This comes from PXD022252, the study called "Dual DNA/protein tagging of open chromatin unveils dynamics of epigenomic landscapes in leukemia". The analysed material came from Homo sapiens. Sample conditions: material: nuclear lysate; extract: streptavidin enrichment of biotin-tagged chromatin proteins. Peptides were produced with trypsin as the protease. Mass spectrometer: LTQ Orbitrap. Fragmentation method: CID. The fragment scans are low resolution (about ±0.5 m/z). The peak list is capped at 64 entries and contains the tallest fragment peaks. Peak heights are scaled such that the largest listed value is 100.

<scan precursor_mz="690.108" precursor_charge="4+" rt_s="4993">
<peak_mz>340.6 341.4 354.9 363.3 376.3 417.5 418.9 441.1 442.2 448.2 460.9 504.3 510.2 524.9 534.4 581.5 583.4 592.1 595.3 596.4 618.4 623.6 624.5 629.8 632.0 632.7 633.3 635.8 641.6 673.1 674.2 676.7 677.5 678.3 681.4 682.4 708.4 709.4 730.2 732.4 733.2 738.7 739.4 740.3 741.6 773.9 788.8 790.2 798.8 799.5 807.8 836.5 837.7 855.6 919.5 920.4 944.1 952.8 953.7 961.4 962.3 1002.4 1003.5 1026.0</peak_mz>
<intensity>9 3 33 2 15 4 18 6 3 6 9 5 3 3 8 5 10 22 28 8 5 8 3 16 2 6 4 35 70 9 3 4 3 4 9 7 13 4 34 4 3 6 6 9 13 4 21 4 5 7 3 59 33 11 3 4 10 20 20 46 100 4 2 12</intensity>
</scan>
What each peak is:
376.3,y1+ +K[+229.1629]
504.3,y2+ +Q
618.4,y3+ +N
732.4,y4+ +N
920.4,y6+ +ST
460.9,y6++
534.4,y7++ +F
592.1,y8++ +D
641.6,y9++ +V
741.6,y11++ +SL
855.6,y13++ +LD
961.4,y15++ +PD
1026.0,y16++ +Q
448.2,b2+ +[+229.1629]-AM[+15.9949]
595.3,b3+ +F
708.4,b4+ +L
354.9,b4++
836.5,b5+ +Q
418.9,b5++
788.8,b12++
919.5,b14++ +DF
730.2,b11-H2O++
596.4,b3+ isotope
709.4,b4+ isotope
733.2,y4+ isotope
Leading candidate: [+229.1629]-AM[+15.9949]FLQPDLDSLVDFSTNNQK[+229.1629] (very high)
Mods: a TMT 6/10/11-plex tag on the N-terminus, oxidation on M2 and a TMT 6/10/11-plex tag on K20
Chemical formula: C116[13C]8H195N27[15N]2O39S
Monoisotopic mass: 2756.4097 Da
Bonds covered: 14 of 19
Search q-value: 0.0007
Source protein: Myb-binding protein 1A (MYBBP1A, Q9BQG0)
Protein positions: 412-431
Species: Homo sapiens
Order not shown by the fragments: A1-M2, P6-D7, L8-D9, S10-L11, S15-T16